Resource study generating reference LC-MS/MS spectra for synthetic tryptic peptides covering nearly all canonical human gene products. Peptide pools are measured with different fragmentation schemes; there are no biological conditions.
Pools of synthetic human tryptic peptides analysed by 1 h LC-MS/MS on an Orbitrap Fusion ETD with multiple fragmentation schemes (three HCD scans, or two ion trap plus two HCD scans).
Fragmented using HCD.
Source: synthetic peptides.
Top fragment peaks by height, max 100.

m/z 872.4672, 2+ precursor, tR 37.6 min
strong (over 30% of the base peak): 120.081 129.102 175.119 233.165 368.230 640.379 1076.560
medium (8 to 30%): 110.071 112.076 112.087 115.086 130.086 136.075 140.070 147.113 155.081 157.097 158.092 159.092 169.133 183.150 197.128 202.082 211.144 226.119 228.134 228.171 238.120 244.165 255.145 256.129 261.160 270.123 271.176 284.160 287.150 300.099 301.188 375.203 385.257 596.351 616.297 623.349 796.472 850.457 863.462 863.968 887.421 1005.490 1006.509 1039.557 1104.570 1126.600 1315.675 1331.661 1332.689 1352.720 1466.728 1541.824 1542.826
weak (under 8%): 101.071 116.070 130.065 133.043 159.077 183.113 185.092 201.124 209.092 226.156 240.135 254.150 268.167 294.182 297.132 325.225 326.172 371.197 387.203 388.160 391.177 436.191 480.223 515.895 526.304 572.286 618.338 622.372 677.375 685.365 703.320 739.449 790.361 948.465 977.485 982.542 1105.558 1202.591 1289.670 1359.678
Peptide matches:
1. FINSRSGWGVPGTPLR (99%)
PTMs: none
Molecular formula: C79H122N24O21
Theoretical neutral mass: 1742.9216 Da
Precursor mass error: -1.0 ppm
Bond coverage: 10 of 15
Ion assignments: y1 +R at 175.119 | y3 +PL at 385.257 | y6 +PGT at 640.379 | y7 +V at 739.449 | y8 +G at 796.472 | y9 +W at 982.542 | y10 +G at 1039.557 | y11 +S at 1126.600 | y13^2 +SR at 685.365 | b2 +FI at 261.160 | b3 +N at 375.203 | b5 +SR at 618.338 | b8 +SGW at 948.465 | b9 +G at 1005.490 | b10 +V at 1104.570 | b13 +PGT at 1359.678 | y1-17 at 158.092 | y2-17 at 271.176 | y3-17 at 368.230 | y5-17 at 526.304 | y6-18 at 622.372 | y6-17 at 623.349 | y13-17 at 1352.720 | y14-17 at 1466.728 | a2 at 233.165 | a10 at 1076.560 | p-18^2 at 863.462 | p-17^2 at 863.968 | int. GV-28 at 129.102 | int. PG at 155.081 | int. GV at 157.097 | int. GT at 159.077 | int. VP-28 at 169.133 | int. PL-28 at 183.150 | int. VP at 197.128 | int. NS at 202.082 | int. PL at 211.144 | int. IN at 228.134 | int. PGT-18 at 238.120 | int. GVP at 254.150 | int. PGT at 256.129 | int. SGWG at 388.160 | immonium R-17 at 112.087 | immonium F at 120.081 | immonium W at 159.092